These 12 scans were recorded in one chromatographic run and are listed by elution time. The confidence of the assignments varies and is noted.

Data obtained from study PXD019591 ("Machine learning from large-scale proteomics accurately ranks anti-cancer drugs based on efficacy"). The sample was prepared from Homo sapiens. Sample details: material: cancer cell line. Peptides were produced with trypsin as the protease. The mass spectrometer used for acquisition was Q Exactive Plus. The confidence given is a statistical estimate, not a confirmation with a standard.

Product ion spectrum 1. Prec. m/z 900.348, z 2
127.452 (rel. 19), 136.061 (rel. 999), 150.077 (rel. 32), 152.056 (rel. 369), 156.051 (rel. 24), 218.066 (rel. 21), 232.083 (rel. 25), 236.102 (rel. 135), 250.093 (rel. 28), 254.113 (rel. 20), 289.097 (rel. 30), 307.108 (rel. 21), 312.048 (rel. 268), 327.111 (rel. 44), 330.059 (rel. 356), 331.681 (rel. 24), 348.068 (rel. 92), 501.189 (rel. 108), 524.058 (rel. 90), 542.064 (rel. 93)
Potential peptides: no confident match

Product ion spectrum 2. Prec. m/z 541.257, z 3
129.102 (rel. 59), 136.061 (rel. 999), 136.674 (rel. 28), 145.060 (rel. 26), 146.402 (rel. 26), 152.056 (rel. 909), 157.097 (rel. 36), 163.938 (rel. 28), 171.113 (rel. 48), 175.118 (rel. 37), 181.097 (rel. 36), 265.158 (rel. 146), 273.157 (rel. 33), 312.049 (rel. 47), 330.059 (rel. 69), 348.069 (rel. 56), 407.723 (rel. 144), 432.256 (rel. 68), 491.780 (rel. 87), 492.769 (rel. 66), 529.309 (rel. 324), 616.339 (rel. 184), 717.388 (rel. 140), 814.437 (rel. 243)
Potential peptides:
- SGKSPS(ph)PSPTSPGSLR (low)
- SGKS(ph)PSPSPTSPGSLR (very low)
- SGKSPSPS(ph)PTSPGSLR (very low)
The doubt is over which residue is modified.
Species: Homo sapiens
Explained peaks (best match):
y(5)	529.309
y(8)	814.437
y(6)	616.339
y(5)++	265.158
y(8)++	407.723
y(7)	717.388
y(4)	432.256
y(1)	175.118
b(3)	273.157
b(2)	145.060

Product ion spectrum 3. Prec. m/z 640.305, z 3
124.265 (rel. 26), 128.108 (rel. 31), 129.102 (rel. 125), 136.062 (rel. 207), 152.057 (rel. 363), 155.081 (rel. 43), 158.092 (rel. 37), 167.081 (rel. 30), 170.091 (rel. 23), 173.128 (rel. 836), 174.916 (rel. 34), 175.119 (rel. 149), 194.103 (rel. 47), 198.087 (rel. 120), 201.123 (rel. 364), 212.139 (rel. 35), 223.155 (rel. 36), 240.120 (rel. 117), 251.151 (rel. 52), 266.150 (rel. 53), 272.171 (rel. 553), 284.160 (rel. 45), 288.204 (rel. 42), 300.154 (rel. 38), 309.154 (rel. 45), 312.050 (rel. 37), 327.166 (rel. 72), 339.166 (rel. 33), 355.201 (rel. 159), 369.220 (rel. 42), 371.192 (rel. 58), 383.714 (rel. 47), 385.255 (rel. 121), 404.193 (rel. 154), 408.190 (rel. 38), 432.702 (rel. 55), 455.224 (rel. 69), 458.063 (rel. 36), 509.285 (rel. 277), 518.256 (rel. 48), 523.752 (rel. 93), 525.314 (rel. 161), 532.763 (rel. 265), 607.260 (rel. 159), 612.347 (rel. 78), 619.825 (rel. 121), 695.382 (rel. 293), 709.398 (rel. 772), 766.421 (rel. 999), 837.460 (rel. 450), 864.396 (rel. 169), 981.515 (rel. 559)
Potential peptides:
- GS(ph)RAPPART(ph)VGPPTPAAR (moderate)
Explained peaks:
y(8)	766.421
y(7)	709.398
y(7)++	355.201
y(1)	175.119
y(10)++	523.752
y(6)	612.347
int. APP	266.150
y(8)++	383.714
y(1)-NH3	158.092

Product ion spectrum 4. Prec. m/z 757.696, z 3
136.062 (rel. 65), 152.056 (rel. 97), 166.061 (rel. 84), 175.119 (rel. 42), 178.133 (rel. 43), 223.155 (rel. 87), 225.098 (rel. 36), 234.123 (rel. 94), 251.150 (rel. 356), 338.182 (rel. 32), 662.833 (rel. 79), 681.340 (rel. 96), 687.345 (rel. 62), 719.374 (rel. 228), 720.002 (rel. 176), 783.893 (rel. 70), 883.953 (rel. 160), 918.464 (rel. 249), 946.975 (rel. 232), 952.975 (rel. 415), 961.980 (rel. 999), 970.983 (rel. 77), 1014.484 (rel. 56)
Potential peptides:
- LHSS(ph)SLELGPRPLEQENER (high)
Modified residues: phosphorylation on S4
Calculated monoisotopic mass: 2270.0692 Da
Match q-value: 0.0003
Species: Homo sapiens
Explained peaks:
y(17)-H3PO4++	961.980
b(2)	251.150
y(16)-H3PO4++	918.464
y(12)++	719.374
y(18)+++	720.002
y(15)++	883.953
a(2)	223.155
y(11)++	662.833
y(13)++	783.893
y(8)	1014.484
y(1)	175.119
int. HS	225.098
b(3)	338.182

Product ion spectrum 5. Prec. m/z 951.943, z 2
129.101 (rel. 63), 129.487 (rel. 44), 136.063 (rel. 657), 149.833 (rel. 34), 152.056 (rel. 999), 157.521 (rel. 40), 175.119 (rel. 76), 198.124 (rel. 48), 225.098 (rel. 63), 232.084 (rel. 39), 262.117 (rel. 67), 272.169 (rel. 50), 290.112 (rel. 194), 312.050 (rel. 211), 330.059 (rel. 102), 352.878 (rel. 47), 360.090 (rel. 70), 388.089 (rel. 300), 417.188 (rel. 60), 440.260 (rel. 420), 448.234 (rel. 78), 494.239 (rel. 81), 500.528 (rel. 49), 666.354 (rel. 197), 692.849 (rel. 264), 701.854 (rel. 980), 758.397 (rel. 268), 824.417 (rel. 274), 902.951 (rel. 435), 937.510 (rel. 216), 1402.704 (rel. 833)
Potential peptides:
- S(ph)GYIPSGHSLGTPEPAPR (high)
Modified residues: phosphorylation on S1
Calculated monoisotopic mass: 1901.8673 Da
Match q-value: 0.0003
Species: Homo sapiens
Explained peaks:
y(14)++	701.854
y(14)	1402.704
p-H3PO4++	902.951
y(4)	440.260
b(3)	388.089
y(8)	824.417
y(15)++	758.397
y(14)-H2O++	692.849
y(9)	937.510
y(6)	666.354
b(3)-H3PO4	290.112
y(1)	175.119
int. HS	225.098
y(2)	272.169

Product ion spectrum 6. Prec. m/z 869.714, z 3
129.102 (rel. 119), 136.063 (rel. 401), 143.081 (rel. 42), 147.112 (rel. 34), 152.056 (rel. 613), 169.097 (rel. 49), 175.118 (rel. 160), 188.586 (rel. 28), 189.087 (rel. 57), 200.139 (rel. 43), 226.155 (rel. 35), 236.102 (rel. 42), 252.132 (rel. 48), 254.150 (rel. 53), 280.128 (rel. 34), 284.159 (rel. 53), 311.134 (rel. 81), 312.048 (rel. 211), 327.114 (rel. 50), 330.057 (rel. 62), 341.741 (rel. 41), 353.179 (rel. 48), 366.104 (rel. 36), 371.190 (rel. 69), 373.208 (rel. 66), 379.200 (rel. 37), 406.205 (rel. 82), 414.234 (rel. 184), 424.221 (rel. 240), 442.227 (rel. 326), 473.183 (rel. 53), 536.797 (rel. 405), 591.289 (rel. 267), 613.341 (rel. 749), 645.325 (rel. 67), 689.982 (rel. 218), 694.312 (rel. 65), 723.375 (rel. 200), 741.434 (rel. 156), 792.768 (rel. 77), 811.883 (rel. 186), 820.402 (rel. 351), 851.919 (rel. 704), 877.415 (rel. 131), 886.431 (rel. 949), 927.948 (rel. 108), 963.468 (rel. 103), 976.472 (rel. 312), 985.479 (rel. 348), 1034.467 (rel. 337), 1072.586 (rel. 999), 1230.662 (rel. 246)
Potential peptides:
- STLS(ph)APTS(ph)PC(cam)SQSAPSFKPNQVR (high)
- S(ph)TLSAPTS(ph)PC(cam)SQSAPSFKPNQVR (very low)
The doubt is over which residue is modified.
Modified residues: phosphorylation on S4, phosphorylation on S8 and carbamidomethylation on C10
Calculated monoisotopic mass: 2606.1237 Da
Species: Homo sapiens
Explained peaks (best match):
y(9)	1072.586
y(16)-H3PO4++	886.431
y(5)	613.341
y(15)++	851.919
y(9)++	536.797
y(18)-H3PO4++	985.479
y(18)++	1034.467
b(5)-H3PO4	442.227
y(11)	1230.662
y(13)++	723.375
y(1)	175.118
y(6)	741.434
b(4)-H3PO4	371.190
b(2)	189.087
int. PC(cam)SQ	473.183
b(3)-H2O	284.159
int. AP	169.097
int. PTS(ph)	366.104
int. KP	226.155

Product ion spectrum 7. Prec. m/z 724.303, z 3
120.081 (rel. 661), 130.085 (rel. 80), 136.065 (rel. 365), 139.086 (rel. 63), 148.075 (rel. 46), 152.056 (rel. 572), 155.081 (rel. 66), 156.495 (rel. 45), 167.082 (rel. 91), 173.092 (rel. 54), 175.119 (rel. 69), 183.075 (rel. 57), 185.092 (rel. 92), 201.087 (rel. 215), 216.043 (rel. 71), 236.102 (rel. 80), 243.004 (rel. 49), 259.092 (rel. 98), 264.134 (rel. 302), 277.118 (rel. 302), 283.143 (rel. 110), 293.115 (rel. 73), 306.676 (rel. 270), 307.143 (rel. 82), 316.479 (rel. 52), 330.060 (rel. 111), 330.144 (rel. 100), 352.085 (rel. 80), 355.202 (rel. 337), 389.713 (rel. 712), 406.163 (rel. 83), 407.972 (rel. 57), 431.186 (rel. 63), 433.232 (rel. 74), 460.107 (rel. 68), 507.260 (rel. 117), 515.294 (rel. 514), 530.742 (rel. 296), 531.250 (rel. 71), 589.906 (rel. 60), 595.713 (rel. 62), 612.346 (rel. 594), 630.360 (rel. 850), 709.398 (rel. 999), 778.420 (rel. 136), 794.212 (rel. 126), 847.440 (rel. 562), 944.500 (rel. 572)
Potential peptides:
- EAFEEMEGTSPSS(ph)PPPSGVR (high)
Modified residues: phosphorylation on S13
Calculated monoisotopic mass: 2169.8926 Da
Species: Homo sapiens
Explained peaks:
y(7)	709.398
y(8)-H3PO4++	389.713
imm(F)	120.081
y(6)	612.346
y(5)	515.294
y(7)++	355.202
int. FE	277.118
y(10)++	530.742
y(6)++	306.676
b(2)	201.087
y(8)-H3PO4	778.420
b(3)-H2O	330.144
int. EE	259.092
int. SP	185.092
int. SP-H2O	167.082
int. FEE	406.163
y(9)-H3PO4++	433.232
y(1)	175.119
b(2)-H2O	183.075
a(2)	173.092

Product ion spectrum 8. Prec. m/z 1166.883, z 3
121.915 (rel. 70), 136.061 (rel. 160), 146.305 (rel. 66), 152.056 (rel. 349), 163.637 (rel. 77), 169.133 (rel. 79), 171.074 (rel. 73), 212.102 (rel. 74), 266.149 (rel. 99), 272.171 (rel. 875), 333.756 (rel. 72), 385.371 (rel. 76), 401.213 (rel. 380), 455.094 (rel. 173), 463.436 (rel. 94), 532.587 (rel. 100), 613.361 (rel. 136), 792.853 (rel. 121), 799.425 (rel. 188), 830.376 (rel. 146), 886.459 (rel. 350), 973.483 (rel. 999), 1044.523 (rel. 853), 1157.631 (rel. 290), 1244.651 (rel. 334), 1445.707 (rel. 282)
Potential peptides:
- S(ph)SSEPAVHAPGTPGNPVSLSTNSSLASSGELVEPR (very low)
- SSS(ph)EPAVHAPGTPGNPVSLSTNSSLASSGELVEPR (very low)
- SSSEPAVHAPGT(ph)PGNPVSLSTNSSLASSGELVEPR (very low)
- SS(ph)SEPAVHAPGTPGNPVSLSTNSSLASSGELVEPR (very low)
The doubt is over which residue is modified.
Explained peaks (best match):
y(9)	973.483
y(2)	272.171
y(10)	1044.523
y(3)	401.213
y(8)	886.459
y(12)	1244.651
y(11)	1157.631
y(14)	1445.707
y(7)	799.425
y(5)	613.361
int. NP	212.102

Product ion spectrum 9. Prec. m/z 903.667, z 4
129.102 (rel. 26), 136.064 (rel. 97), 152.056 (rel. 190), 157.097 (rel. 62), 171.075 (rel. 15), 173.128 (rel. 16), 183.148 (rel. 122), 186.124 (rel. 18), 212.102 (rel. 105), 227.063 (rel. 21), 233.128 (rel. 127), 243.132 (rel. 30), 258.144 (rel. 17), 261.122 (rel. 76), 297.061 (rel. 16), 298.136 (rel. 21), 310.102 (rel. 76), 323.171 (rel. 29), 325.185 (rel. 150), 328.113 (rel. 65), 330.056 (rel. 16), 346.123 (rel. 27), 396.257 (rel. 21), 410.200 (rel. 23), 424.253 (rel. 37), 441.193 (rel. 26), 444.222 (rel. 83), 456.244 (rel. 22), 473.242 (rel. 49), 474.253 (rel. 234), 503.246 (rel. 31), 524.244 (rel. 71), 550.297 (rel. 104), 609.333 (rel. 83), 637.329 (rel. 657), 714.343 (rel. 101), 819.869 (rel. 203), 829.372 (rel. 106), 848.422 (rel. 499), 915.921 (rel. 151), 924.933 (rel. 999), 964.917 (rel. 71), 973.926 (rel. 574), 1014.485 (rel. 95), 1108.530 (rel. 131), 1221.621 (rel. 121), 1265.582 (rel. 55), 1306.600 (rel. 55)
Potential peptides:
- SPPQNIPNPYLEDTVPINVC(cam)GGHSQQQS(ph)PTEK (high)
Modified residues: carbamidomethylation on C20 and phosphorylation on S28
Calculated monoisotopic mass: 3610.6399 Da
Species: Homo sapiens
Explained peaks:
y(17)-H3PO4++	924.933
b(6)	637.329
y(17)++	973.926
b(8)	848.422
y(4)	474.253
y(15)-H3PO4++	819.869
int. NIP	325.185
b(10)	1108.530
int. PY-CO	233.128
b(11)	1221.621
int. PN	212.102
int. PPQNI	550.297
int. PNPYLE	714.343
y(9)-H3PO4	1014.485
a(6)	609.333
int. PY	261.122
y(17)-H2O++	964.917
b(5)	524.244
int. EDT-H2O	328.113
a(2)	157.097
y(12)-H3PO4	1265.582
int. VPIN	424.253
int. PYLE	503.246
int. LE	243.132
int. PPQ	323.171
int. EDT	346.123
y(1)-H2O	129.102
b(4)	410.200
y(4)-H2O	456.244
y(2)-H2O	258.144

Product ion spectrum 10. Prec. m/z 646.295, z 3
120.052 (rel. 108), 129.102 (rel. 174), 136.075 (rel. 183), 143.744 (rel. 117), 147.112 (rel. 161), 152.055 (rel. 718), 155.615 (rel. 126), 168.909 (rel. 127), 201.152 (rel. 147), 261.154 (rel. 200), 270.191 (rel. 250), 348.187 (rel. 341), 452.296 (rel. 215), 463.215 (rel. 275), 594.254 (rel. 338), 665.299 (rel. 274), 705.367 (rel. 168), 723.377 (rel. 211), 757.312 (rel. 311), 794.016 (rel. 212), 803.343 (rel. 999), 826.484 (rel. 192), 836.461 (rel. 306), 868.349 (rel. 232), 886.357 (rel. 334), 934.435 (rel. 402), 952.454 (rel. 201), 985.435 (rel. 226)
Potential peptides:
- RLS(ph)LDSSLVEYMDSNK (very high)
Modified residues: phosphorylation on S3
Calculated monoisotopic mass: 1935.8649 Da
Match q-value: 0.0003
Species: Homo sapiens
Explained peaks:
b(8)-H2O	934.435
y(3)	348.187
y(5)	594.254
y(7)	886.357
y(6)	757.312
y(4)	463.215
b(5)	665.299
b(2)	270.191
y(7)-H2O	868.349
y(8)	985.435
b(4)-H3PO4	452.296
b(8)	952.454
y(2)	261.154
imm(Y)	136.075
y(1)-H2O	129.102
y(1)	147.112

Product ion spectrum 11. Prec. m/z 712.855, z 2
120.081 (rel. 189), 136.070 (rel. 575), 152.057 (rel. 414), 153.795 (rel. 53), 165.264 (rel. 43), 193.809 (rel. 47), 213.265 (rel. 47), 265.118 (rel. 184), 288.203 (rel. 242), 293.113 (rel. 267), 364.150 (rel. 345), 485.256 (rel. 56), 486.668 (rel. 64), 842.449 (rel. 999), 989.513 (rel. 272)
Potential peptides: not identified

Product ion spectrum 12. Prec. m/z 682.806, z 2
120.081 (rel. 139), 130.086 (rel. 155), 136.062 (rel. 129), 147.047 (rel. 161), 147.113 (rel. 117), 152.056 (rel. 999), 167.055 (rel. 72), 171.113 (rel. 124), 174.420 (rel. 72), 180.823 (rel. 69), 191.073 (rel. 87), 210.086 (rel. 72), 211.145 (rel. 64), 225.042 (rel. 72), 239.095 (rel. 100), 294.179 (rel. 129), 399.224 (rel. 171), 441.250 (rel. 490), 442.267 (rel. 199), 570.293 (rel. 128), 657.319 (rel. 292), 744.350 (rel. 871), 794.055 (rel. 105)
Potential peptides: no confident match